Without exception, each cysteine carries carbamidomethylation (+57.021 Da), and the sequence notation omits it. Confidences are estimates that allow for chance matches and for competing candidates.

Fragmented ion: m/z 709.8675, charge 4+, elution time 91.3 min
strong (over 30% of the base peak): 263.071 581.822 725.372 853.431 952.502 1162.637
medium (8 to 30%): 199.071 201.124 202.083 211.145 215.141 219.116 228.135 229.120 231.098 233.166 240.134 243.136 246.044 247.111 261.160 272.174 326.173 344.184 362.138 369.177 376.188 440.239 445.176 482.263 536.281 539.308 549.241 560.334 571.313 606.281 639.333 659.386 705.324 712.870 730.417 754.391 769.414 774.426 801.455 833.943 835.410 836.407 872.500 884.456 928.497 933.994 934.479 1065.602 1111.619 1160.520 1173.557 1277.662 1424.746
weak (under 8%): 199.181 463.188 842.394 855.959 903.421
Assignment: (ac)-ATATIALQVNGQQGGGSEPAAAAAVVAAGDK
Probability: 60%
Measured neutral mass: 2835.441 Da
Labelled peaks: b(4)-H2O at 369.177; b(5)-H2O at 482.263; b(6) at 571.313; y(7) at 659.386; y(17)-NH3(2+) at 712.870; y(8) at 730.417; y(9) at 801.455; y(10) at 872.500; y(13) at 1111.619
Apparently also in the isolation window: DM(ox)VTELFDPLVQGEVQHR [z=3] - b(2) at 263.071; y(3) at 440.239; b(4) at 463.188; y(4) at 539.308; b(6) at 705.324; y(6) at 725.372; y(7) at 853.431; y(8) at 952.502; y(12) at 1424.746

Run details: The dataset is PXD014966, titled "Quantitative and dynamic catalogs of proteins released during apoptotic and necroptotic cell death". The biological source of the sample is Homo sapiens. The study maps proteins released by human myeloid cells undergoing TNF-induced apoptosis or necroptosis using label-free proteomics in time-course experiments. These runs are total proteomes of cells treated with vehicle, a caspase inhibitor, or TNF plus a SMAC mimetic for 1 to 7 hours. Recorded for this sample: time: 7 h; method: label-free. The proteins were cleaved with trypsin. Tandem mass spectra were obtained by HCD.